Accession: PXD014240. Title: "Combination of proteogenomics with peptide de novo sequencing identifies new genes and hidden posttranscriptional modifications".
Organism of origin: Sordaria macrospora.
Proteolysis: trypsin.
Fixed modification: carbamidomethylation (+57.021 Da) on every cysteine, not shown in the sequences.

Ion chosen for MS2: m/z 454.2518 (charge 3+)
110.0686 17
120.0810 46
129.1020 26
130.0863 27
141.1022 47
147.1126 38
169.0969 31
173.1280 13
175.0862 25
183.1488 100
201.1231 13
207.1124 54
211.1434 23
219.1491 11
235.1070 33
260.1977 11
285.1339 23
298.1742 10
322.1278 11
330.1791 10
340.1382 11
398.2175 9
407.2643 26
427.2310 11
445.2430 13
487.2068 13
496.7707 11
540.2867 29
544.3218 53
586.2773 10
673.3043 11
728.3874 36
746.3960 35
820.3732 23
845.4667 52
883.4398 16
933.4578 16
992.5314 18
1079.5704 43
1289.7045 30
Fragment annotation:
y1: 147.1126
y2: 260.1977
y3: 407.2643
y4: 544.3218
y5: 746.3960
y6: 845.4667
y7: 992.5314
y7++: 496.7707
y8: 1079.5704
y8++: 540.2867
y10: 1289.7045
b2: 169.0969
y1-H2O: 129.1020
y1-NH3: 130.0863
a2: 141.1022
internal IS-CO: 173.1280
internal PI-CO: 183.1488
internal IS: 201.1231
internal SF-CO: 207.1124
internal PI: 211.1434
internal SF: 235.1070
internal HF: 285.1339
internal PIS: 298.1742
internal W(+15.99)H: 340.1382
internal HFI: 398.2175
internal PISF: 445.2430
internal W(+15.99)HF: 487.2068
internal FVW(+15.99)H: 586.2773
immonium F: 120.0810
First choice: APISFVW(+15.99)HFIK, good, 90%
Theoretical neutral mass: 1359.7339 Da
Precursor mass error: -0.3 ppm
From protein: Bet v1-like protein (SMACR_00808, A0A8S8ZYQ9)
Taxon: Sordaria macrospora
Observed mass: 1359.734 Da
Order not fixed by the main ion series: none